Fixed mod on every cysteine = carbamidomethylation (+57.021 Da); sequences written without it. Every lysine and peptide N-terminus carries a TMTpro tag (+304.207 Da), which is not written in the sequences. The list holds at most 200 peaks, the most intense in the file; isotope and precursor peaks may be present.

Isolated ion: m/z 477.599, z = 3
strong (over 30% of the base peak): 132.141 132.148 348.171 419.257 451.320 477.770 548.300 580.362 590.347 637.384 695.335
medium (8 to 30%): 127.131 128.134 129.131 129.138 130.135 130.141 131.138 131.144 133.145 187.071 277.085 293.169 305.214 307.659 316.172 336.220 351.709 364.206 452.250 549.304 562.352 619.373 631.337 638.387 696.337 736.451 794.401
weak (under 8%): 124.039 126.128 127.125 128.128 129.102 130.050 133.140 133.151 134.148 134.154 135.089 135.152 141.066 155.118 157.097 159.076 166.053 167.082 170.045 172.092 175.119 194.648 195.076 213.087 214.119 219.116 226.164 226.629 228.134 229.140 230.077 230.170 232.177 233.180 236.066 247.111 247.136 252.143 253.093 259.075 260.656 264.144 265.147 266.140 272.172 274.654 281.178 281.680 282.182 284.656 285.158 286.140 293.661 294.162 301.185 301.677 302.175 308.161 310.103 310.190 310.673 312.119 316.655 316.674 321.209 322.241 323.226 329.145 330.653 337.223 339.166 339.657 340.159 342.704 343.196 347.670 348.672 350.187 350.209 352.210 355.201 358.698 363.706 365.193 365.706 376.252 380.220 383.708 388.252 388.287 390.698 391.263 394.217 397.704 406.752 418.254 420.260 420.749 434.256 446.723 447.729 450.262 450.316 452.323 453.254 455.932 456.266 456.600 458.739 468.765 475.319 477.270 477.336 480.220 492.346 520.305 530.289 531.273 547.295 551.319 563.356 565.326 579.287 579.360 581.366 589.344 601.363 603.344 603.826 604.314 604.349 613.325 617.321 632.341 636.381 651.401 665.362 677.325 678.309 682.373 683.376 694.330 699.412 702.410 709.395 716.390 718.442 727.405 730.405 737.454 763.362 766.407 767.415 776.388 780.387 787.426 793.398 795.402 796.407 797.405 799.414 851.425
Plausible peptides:
1. NEM(ox)VGEK (high, 99%)
Mods: oxidation on M3
Elemental formula: C48[13C]14H105N11[15N]4O20S
Calculated mass: 1429.7732 Da
Cleavages seen: 6 of 6
Taxon: Mus musculus
What each peak is:
126.128,tag reporter
127.125,tag reporter
127.131,tag reporter
128.128,tag reporter
128.134,tag reporter
129.102,int VG-CO
129.131,tag reporter
129.138,tag reporter
130.135,tag reporter
130.141,tag reporter
131.138,tag reporter
131.144,tag reporter
132.141,tag reporter
132.148,tag reporter
133.140,tag reporter
133.145,tag reporter
133.151,tag reporter
134.148,tag reporter
134.154,tag reporter
135.152,tag reporter
157.097,int VG
159.076,int GE-CO
187.071,int GE
219.116,int M(ox)V-CO
226.164,y1++
247.111,int M(ox)V
259.075,int EM(ox)-H2O
277.085,int EM(ox)
281.680,y2-H2O++
282.182,y2-H2O++ iso1
286.140,int VGE
305.214,intact tag
310.190,y3-H2O++
391.263,a1
419.257,b1
420.260,b1 iso1
451.320,y1
452.323,y1 iso1
456.266,p-CH4SO+++
456.600,p-CH4SO+++ iso1
520.305,a2
530.289,b2-H2O
531.273,b2-NH3
548.300,b2
549.304,b2 iso1
562.352,y2-H2O
563.356,y2-H2O iso1
580.362,y2
581.366,y2 iso1
619.373,y3-H2O
631.337,b3-CH4SO
632.341,b3-CH4SO iso1
637.384,y3
638.387,y3 iso1
677.325,b3-H2O
678.309,b3-NH3
695.335,b3
696.337,b3 iso1
718.442,y4-H2O
730.405,b4-CH4SO
736.451,y4
737.454,y4 iso1
766.407,a4
767.415,a4 iso1
776.388,b4-H2O
787.426,b5-CH4SO
794.401,b4
795.402,b4 iso1
796.407,b4 iso2
797.405,b4 iso3
851.425,b5

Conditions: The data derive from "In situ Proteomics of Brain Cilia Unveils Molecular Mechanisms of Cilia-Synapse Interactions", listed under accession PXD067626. The material is from Mus musculus. Conditions of this sample: extract: streptavidin-enriched biotinylated proteins; fraction: fraction 3. Cleaved with trypsin. Spectra were acquired by HCD fragmentation.